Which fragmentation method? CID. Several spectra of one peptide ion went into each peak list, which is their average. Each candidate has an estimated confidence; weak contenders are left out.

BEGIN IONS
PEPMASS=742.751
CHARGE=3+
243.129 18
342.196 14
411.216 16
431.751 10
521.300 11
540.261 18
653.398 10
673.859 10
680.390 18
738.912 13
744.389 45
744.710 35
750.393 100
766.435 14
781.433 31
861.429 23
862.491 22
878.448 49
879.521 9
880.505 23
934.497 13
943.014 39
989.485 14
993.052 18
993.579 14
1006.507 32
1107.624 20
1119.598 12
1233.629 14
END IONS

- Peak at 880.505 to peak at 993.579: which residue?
  They sit 113.074 apart, and that matches leucine or isoleucine (L/I) (residue mass 113.084).

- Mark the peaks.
  411.216 [y3] | 540.261 [y4] | 750.393 [y6] | 878.448 [y7] | 1006.507 [y8] | 1119.598 [y9] | 1233.629 [y10] | 673.859 [y11++] | 943.014 [y16++] | 243.129 [b2] | 342.196 [b3] | 680.390 [b6] | 781.433 [b7] | 880.505 [b8] | 993.579 [b9] | 1107.624 [b10] | 861.429 [y7-NH3] | 989.485 [y8-NH3] | 934.497 [y16-NH3++] | 862.491 [b8-H2O]

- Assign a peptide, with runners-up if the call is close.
  LEVPLQTVLNLQQPLEYTK
Confidence: firm, 99%

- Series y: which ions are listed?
  y3, y4, y6, y7, y8, y9, y10, y11 and y16.